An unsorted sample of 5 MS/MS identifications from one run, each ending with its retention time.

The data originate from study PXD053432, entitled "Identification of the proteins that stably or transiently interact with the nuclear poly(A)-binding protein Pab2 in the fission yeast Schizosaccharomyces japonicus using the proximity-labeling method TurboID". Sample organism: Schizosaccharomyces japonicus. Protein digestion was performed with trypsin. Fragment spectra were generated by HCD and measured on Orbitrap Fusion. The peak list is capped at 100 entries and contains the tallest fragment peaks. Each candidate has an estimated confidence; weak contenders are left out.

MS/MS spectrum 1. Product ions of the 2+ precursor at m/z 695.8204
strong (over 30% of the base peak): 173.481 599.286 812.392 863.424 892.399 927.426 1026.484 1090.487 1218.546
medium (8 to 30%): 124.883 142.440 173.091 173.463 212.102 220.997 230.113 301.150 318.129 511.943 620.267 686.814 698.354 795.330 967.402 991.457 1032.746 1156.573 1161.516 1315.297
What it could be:
#1 ATGAYDNVM[Oxidation]SAFK	0.99
Annotation: {"y5": 599.286, "y6": 698.354, "y7": 812.392, "y8": 927.426, "y9": 1090.487, "y10": 1161.516, "y11": 1218.546, "b2": 173.091, "b3": 230.113, "b4": 301.150, "y8-CH4SO": 863.424, "y9-CH4SO": 1026.484, "b3-H2O": 212.102, "precursor-H2O 2+": 686.814}
RT (min): 32.9

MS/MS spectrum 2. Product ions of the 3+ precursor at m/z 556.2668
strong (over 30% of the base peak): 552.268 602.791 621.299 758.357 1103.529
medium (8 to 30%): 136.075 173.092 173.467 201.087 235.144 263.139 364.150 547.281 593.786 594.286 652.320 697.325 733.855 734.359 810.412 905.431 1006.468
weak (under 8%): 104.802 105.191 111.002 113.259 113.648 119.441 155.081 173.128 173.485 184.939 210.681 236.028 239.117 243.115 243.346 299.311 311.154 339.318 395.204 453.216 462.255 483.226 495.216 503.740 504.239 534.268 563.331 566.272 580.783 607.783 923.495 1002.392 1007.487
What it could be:
#1 AEYVTPTFHPEYGR	0.99
Annotation: {"y3": 395.204, "y5": 621.299, "y5 2+": 311.154, "y6": 758.357, "y7": 905.431, "y7 2+": 453.216, "y8": 1006.468, "y8 2+": 503.740, "y9": 1103.529, "y9 2+": 552.268, "y10 2+": 602.791, "y11 2+": 652.320, "y12 2+": 733.855, "b2": 201.087, "b3": 364.150, "y10-H2O 2+": 593.786, "a2": 173.092, "YV-CO internal": 235.144, "YV internal": 263.139, "Y immonium": 136.075, "y8 2+ 13C": 504.239, "y10-H2O 2+ 13C": 594.286, "y12 2+ 13C": 734.359}
RT (min): 34.6

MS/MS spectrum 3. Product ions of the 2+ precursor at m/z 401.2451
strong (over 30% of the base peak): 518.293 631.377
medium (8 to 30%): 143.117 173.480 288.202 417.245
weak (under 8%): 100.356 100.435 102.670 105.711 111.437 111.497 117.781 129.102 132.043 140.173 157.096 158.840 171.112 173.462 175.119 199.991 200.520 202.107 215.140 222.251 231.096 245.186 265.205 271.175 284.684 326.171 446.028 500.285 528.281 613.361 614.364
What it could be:
#1 GLITELR	0.98
Annotation: {"y1": 175.119, "y2": 288.202, "y3": 417.245, "y4": 518.293, "y5": 631.377, "b2": 171.112, "y2-NH3": 271.175, "y4-H2O": 500.285, "y5-H2O": 613.361, "a2": 143.117, "IT internal": 215.140, "TE internal": 231.096}
RT (min): 34.9

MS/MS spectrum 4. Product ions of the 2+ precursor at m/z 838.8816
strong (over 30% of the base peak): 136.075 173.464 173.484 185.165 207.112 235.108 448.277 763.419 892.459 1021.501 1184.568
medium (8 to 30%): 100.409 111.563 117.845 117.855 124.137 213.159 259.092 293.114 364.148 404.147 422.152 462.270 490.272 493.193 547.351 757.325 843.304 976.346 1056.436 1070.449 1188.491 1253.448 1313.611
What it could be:
#1 AYEEYEESEVSTIK	0.99
Annotation: {"y4": 448.277, "y5": 547.351, "y7": 763.419, "y8": 892.459, "y9": 1021.501, "y10": 1184.568, "y11": 1313.611, "b2": 235.108, "b3": 364.148, "b4": 493.193, "a2": 207.112, "EE internal": 259.092, "YE internal": 293.114, "Y immonium": 136.075}
RT (min): 33.0

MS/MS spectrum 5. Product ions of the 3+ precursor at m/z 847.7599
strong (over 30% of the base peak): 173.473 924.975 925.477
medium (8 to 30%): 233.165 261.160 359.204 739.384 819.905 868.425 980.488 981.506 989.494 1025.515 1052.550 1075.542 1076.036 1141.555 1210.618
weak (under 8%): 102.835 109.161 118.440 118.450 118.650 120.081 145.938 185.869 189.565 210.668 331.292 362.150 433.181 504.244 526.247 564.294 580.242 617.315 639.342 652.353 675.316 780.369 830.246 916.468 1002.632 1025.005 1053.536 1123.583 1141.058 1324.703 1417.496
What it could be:
#1 IFMTAEPLGEELSAAIESGHVSPR	0.99
Annotation: {"y3": 359.204, "y6": 652.353, "y7": 739.384, "y8": 868.425, "y9": 981.506, "y10": 1052.550, "y11": 1123.583, "y12": 1210.618, "y16 2+": 819.905, "y18 2+": 924.975, "y19 2+": 989.494, "y20 2+": 1025.005, "y21 2+": 1075.542, "y22 2+": 1141.058, "b2": 261.160, "y18-NH3 2+": 916.468, "y19-H2O 2+": 980.488, "b6-H2O": 675.316, "a2": 233.165, "PLGEE internal": 526.247, "F immonium": 120.081, "y18 2+ 13C": 925.477, "y20 2+ 13C": 1025.515, "y21 2+ 13C": 1076.036, "y22 2+ 13C": 1141.555}
RT (min): 59.1